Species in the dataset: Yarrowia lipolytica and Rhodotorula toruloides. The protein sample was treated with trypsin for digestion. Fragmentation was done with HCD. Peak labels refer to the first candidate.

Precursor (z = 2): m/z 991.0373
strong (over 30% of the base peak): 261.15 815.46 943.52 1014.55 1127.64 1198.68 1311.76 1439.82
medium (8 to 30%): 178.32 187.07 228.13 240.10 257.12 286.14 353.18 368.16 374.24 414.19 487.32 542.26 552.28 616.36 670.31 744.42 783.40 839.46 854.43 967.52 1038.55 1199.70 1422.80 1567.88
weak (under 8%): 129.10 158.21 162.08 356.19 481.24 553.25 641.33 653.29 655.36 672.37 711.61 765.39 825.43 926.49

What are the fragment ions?
129.10: y1-H2O
187.07: b2
228.13: internal VQ
257.12: internal QQ
261.15: y2
286.14: b3
356.19: internal VQQ
374.24: y3
414.19: b4
487.32: y4
542.26: b5
616.36: y5
653.29: b6-NH3
670.31: b6
744.42: y6
765.39: b7-H2O
783.40: b7
815.46: y7
839.46: y15-H2O++
854.43: b8
926.49: y8-NH3
943.52: y8
967.52: b9
1014.55: y9
1038.55: b10
1127.64: y10
1198.68: y11
1311.76: y12
1422.80: y13-NH3
1439.82: y13
1567.88: y14

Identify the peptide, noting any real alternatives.
* GEVQQQLALAQAQELINK (confidence 99%)

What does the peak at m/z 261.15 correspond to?
Peak m/z 261.15 -> y2: the last 2 residues (NK), charge 1+.

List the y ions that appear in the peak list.
y2, y3, y4, y5, y6, y7, y8, y9, y10, y11, y12, y13 and y14.